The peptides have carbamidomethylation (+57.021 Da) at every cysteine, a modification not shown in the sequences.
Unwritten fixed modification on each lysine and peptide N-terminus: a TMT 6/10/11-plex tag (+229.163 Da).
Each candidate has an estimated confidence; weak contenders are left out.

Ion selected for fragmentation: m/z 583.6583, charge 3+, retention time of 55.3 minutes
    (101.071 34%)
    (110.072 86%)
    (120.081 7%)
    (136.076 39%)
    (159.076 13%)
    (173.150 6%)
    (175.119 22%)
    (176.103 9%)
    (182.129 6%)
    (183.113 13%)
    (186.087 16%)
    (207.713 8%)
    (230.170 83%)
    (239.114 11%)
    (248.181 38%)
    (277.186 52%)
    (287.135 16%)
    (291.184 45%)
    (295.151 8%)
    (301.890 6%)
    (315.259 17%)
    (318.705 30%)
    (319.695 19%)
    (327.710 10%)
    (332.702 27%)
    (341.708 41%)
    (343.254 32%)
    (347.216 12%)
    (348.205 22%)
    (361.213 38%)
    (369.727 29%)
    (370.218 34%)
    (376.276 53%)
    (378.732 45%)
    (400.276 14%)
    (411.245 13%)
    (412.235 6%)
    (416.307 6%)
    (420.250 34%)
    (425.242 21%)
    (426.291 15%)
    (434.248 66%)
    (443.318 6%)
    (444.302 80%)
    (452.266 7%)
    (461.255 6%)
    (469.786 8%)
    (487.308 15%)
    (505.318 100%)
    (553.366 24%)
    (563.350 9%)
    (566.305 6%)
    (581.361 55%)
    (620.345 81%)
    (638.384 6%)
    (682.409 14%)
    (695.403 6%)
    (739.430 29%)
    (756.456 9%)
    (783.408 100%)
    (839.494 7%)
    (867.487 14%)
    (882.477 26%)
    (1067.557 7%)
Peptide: ITHTGQVYDEK
Estimated probability: 99%
Mods: only the fixed ones | Precursor mass error: +1.2 ppm | Matched intensity: 73% | Cleavages seen: 10 of 10 | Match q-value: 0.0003 | Species: Mus musculus
Assignments:
m/z 376.276: y1
m/z 505.318: y2
m/z 620.345: y3
m/z 783.408: y4
m/z 882.477: y5
m/z 1067.557: y7
m/z 343.254: b1
m/z 444.302: b2
m/z 581.361: b3
m/z 291.184: b3++
m/z 682.409: b4
m/z 341.708: b4++
m/z 739.430: b5
m/z 370.218: b5++
m/z 867.487: b6
m/z 434.248: b6++
m/z 487.308: y2-H2O
m/z 426.291: b2-H2O
m/z 563.350: b3-H2O
m/z 332.702: b4-H2O++
m/z 361.213: b5-H2O++
m/z 425.242: b6-H2O++
m/z 315.259: a1
m/z 416.307: a2
m/z 553.366: a3
m/z 839.494: a6
m/z 159.076: TG internal
m/z 186.087: GQ internal
m/z 239.114: TH internal
m/z 287.135: TGQ internal
m/z 101.071: imm(Q)
m/z 110.072: imm(H)
m/z 136.076: imm(Y)
m/z 230.170: intact tag

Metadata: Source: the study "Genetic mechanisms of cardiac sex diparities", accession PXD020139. Sample origin: Mus musculus. Experimental condition: material: heart; mixed conditions: sexes and strains or genotypes in one TMT set; fraction: 3. The proteins were cleaved with trypsin. Instrument: Q Exactive HF, HCD.